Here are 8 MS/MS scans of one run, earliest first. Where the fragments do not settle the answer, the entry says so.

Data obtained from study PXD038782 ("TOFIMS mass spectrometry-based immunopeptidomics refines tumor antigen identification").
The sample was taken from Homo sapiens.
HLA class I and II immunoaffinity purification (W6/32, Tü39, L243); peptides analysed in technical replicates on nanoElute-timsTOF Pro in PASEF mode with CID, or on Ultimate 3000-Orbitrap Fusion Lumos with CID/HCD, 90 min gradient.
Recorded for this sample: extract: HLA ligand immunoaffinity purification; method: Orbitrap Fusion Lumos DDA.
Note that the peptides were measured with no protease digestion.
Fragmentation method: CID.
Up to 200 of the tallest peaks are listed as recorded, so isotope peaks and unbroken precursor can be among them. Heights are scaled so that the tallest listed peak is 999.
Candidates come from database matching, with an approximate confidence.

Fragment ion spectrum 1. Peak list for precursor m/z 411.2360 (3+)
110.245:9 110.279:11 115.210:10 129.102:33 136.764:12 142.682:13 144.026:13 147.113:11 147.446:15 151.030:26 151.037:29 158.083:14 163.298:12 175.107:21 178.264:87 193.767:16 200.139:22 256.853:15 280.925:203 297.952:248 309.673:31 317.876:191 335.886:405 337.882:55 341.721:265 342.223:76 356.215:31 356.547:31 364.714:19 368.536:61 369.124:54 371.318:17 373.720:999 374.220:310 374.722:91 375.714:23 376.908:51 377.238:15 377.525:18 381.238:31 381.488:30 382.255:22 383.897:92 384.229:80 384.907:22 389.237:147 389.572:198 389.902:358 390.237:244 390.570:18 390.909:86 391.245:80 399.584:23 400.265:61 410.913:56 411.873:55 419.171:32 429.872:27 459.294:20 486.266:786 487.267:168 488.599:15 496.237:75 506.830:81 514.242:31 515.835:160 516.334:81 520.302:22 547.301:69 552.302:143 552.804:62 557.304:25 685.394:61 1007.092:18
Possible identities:
1) RTLDAKM[Oxidation]PRK - good, 95%
Peak identities:
y1-18 129.102
y1 147.113
y6-64(2+) 341.721
y6-64(2+) isotope 342.223
y6(2+) 373.720
y6(2+) isotope 374.220
y6(2+) 2nd isotope 374.722
y3-18 382.255
parent-64(3+) 389.902
parent-64(3+) isotope 390.237
parent-64(3+) 2nd isotope 390.570
y3 400.265
b4 486.266
b4 isotope 487.267
y4 547.301
b5 557.304
b6 685.394

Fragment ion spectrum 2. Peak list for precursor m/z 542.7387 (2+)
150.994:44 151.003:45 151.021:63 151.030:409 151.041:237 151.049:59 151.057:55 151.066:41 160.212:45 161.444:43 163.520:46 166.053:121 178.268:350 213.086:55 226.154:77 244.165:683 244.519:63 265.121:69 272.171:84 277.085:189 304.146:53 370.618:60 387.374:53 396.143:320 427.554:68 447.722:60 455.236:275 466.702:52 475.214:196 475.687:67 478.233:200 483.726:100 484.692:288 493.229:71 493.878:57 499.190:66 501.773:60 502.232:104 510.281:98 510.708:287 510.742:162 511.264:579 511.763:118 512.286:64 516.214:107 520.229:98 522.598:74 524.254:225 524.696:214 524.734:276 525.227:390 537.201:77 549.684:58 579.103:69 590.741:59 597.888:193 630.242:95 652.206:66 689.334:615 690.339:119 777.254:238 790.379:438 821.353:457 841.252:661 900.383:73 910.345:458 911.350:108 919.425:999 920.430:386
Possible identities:
1) SPNRSFTEM[Oxidation] - fair, 80%
Peak identities:
y1 166.053
y2-18 277.085
y3 396.143
b4 455.236
parent-64(2+) 510.742
b5-18 524.254
y5 630.242
b6 689.334
b6 isotope 690.339
b7 790.379
y7 900.383
b8 919.425
b8 isotope 920.430

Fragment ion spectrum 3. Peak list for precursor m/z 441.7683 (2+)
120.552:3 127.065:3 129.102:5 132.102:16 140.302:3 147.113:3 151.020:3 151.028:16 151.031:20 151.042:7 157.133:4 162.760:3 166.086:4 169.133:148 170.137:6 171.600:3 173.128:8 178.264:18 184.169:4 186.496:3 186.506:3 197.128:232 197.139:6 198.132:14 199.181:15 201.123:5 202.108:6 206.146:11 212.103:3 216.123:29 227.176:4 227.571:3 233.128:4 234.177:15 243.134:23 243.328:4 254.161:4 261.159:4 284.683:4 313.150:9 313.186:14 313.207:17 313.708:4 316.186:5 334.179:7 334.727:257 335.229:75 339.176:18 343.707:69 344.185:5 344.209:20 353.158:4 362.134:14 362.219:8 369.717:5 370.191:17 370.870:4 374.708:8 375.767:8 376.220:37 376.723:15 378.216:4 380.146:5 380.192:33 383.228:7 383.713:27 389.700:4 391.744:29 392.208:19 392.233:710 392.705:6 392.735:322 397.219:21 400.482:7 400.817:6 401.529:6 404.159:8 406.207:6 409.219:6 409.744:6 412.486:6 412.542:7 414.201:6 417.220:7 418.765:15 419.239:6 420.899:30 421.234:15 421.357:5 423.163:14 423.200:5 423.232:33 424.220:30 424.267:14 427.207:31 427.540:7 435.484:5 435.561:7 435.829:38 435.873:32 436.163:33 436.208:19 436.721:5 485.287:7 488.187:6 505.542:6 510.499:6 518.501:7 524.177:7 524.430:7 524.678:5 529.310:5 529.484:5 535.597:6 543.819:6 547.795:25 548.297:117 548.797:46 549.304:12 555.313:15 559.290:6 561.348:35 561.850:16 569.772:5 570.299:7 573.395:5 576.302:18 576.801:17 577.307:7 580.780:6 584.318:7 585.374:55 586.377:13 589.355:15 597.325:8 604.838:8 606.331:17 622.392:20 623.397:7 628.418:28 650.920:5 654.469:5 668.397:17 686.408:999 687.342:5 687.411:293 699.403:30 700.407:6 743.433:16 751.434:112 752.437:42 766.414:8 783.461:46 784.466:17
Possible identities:
1) VPPKSLEI - good, 90%
Peak identities:
y1 132.102
a2 169.133
a2 isotope 170.137
internal-SL-28 173.128
b2 197.128
b2 isotope 198.132
internal-SL 201.123
y2-18 243.134
internal-PKS 313.186
y6(2+) 343.707
y6(2+) isotope 344.209
b7(2+) 376.220
b7(2+) isotope 376.723
y7-18(2+) 383.228
y7(2+) 392.233
y7(2+) isotope 392.735
internal-PKSLE 555.313
y5 589.355
b6 622.392
b6 isotope 623.397
y6-18 668.397
y6 686.408
y6 isotope 687.411
b7 751.434
b7 isotope 752.437
y7 783.461
y7 isotope 784.466

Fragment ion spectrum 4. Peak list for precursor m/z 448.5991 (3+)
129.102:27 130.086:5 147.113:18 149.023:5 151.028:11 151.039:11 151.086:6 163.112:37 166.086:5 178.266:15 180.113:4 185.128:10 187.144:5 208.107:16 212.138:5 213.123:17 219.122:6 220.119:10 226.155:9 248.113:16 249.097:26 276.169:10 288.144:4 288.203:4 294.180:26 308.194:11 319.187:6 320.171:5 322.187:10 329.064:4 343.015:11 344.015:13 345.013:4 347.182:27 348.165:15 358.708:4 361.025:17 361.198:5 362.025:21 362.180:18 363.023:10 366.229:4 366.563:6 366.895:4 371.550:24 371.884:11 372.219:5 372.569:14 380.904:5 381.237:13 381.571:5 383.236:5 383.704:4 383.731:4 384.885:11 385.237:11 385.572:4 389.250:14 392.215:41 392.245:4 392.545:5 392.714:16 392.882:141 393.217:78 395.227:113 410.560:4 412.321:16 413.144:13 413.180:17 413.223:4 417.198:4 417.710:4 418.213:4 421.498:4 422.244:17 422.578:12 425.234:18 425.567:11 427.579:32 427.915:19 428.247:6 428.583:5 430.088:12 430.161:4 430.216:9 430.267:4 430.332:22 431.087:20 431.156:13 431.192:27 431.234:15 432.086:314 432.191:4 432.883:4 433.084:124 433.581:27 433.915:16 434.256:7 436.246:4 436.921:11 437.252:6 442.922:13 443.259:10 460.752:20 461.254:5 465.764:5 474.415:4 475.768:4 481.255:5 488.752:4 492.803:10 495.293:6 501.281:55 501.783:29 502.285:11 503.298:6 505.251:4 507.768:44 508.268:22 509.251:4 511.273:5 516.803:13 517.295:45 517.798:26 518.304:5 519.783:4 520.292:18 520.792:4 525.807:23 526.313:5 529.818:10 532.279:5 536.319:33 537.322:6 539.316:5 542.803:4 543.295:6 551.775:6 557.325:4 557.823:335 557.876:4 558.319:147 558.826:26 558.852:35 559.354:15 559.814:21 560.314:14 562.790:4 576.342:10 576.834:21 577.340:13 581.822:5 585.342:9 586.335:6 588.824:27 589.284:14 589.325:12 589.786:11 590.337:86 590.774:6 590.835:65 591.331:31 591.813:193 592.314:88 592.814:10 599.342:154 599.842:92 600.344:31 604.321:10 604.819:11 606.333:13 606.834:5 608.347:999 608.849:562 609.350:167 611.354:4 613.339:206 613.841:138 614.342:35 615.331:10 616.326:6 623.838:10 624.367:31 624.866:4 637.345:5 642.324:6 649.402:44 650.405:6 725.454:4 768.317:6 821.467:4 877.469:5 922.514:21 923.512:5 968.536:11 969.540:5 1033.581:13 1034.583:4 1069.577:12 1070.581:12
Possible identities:
1) KTLAYRGFIFK - good, 95%
Peak identities:
y1-18 129.102
y1-17 130.086
y1 147.113
internal-LA 185.128
b2-18 212.138
b2-17 213.123
y2-18 276.169
y2 294.180
internal-YR 320.171
b6-17(2+) 358.708
internal-RGF 361.198
y9(3+) 372.219
parent-17(3+) 442.922
parent-17(3+) isotope 443.259
b8-17(2+) 460.752
b8-17(2+) isotope 461.254
y7(2+) 465.764
y8(2+) 501.281
y8(2+) isotope 501.783
y8(2+) 2nd isotope 502.285
b9-18(2+) 516.803
b9-17(2+) 517.295
b9-17(2+) isotope 517.798
b9-17(2+) 2nd isotope 518.304
b9(2+) 525.807
b9(2+) isotope 526.313
y4-18 536.319
y4-18 isotope 537.322
y9(2+) 557.823
b10-18(2+) 590.337
b10-18(2+) isotope 590.835
b10-18(2+) 2nd isotope 591.331
b10(2+) 599.342
b10(2+) isotope 599.842
b10(2+) 2nd isotope 600.344
y10(2+) 608.347
y10(2+) isotope 608.849
y10(2+) 2nd isotope 609.350
y5 611.354
b9-17 1033.581
b9-17 isotope 1034.583

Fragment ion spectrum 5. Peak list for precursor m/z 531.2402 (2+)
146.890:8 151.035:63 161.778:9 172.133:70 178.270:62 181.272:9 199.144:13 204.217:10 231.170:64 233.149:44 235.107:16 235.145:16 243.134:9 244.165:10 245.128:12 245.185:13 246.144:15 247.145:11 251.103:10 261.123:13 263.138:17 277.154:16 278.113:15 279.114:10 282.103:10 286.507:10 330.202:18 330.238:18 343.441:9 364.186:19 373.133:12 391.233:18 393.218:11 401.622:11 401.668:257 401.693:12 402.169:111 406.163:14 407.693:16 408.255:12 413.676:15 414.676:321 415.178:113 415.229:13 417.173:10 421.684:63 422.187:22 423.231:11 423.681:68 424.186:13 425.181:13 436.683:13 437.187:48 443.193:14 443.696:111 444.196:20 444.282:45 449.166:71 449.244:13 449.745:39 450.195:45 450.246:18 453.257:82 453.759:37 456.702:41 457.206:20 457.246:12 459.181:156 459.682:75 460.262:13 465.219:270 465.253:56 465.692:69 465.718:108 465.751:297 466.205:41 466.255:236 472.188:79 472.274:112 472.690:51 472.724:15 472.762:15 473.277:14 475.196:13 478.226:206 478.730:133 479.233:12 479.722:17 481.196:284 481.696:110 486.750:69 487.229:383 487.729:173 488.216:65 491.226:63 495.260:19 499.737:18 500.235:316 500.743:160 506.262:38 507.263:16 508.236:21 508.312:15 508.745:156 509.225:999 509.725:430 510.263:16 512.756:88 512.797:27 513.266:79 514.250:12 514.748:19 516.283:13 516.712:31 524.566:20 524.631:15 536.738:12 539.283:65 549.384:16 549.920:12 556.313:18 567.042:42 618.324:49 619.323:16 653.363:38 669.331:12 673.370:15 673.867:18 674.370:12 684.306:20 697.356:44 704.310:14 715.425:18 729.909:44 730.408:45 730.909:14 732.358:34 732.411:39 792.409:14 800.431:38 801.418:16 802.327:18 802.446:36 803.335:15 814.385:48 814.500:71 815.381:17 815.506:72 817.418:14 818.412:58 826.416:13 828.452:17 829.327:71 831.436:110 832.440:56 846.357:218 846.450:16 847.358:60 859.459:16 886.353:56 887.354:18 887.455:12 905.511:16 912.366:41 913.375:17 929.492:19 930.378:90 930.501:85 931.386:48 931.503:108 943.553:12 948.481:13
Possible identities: no reliable match
Seems to contain ions of: IYNQVNVVL/2 at m/z 531.30, with y2 231.170, b2 277.154, y3 330.238, y4 444.282, b5 618.324, b7 831.436, b8 930.501

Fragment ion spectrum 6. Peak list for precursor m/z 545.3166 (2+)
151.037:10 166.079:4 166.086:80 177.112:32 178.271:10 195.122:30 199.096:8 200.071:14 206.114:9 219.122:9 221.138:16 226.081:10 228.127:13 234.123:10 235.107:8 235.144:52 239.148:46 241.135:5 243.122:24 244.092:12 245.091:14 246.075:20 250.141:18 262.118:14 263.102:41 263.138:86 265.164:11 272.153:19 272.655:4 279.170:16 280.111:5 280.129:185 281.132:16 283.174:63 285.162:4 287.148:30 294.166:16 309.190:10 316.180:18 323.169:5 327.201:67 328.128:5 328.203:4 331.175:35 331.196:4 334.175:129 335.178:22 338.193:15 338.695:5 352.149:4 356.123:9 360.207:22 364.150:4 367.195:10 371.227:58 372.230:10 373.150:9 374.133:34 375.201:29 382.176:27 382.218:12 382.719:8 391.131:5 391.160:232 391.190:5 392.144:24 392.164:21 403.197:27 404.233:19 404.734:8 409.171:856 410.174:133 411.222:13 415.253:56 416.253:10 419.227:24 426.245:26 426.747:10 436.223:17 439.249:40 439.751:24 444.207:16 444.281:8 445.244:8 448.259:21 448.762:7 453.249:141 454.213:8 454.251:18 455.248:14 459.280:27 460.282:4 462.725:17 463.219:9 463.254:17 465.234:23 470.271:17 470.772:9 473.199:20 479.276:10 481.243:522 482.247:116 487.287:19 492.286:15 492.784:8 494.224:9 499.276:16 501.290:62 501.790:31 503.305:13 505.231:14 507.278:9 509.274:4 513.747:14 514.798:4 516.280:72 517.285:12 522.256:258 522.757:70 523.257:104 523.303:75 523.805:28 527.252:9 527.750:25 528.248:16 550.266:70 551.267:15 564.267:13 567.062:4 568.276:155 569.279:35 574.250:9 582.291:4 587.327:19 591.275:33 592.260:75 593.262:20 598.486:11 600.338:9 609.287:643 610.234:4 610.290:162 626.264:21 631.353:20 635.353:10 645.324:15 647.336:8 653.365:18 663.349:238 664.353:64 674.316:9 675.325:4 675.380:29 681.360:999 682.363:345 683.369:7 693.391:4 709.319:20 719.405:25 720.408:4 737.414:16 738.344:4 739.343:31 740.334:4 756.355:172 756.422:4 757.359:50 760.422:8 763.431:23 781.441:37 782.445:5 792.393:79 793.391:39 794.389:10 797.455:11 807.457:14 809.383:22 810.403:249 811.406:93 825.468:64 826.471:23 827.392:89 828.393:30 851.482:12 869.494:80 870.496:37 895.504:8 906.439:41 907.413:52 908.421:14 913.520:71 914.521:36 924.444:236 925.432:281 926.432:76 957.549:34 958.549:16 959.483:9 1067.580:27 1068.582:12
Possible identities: unassigned
Seems to contain ions of: VYAFSIENF/2 at m/z 545.27, with y1 166.086, b2 263.138, y2 280.129, b3 334.175, y3 409.171, b4 481.243, y4 522.256, b5 568.276, y5 609.287, b6 681.360, y6 756.355, b7 810.403, y7 827.392, b8 924.444

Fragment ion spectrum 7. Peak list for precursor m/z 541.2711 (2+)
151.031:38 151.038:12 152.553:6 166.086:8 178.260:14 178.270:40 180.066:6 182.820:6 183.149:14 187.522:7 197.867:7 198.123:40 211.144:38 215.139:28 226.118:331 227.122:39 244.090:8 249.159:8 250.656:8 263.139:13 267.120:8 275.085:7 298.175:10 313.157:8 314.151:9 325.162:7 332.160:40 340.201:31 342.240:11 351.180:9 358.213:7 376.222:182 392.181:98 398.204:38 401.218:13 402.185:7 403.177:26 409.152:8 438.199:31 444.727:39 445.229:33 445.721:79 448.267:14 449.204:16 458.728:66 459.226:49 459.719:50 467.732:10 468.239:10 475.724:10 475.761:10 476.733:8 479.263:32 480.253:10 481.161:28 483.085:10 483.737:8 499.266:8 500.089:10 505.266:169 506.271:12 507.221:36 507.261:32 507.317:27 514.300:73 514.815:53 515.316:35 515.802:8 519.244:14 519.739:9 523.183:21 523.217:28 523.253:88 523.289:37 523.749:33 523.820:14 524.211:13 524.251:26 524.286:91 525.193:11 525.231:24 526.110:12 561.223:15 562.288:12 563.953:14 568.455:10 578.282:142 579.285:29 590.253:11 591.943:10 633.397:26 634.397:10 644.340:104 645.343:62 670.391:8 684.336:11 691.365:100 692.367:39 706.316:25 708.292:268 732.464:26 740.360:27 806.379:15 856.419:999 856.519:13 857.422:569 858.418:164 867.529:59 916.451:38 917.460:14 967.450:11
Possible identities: no confident match
Seems to contain ions of: SYIDVLPEF/2 at m/z 541.77, with y1 166.086, y3 392.181, y4 505.266, b5 578.282, b6 691.365, b8 917.460

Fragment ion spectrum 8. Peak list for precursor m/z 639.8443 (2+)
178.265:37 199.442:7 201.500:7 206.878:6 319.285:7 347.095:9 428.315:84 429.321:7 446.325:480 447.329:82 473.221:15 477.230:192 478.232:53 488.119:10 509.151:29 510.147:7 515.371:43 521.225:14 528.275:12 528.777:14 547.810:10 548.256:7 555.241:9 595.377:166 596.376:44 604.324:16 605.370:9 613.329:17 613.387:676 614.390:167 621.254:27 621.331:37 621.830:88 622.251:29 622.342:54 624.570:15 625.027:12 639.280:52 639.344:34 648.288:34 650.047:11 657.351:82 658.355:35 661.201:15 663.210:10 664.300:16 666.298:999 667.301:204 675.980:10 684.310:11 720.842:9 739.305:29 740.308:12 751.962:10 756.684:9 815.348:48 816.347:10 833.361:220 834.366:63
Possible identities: no reliable match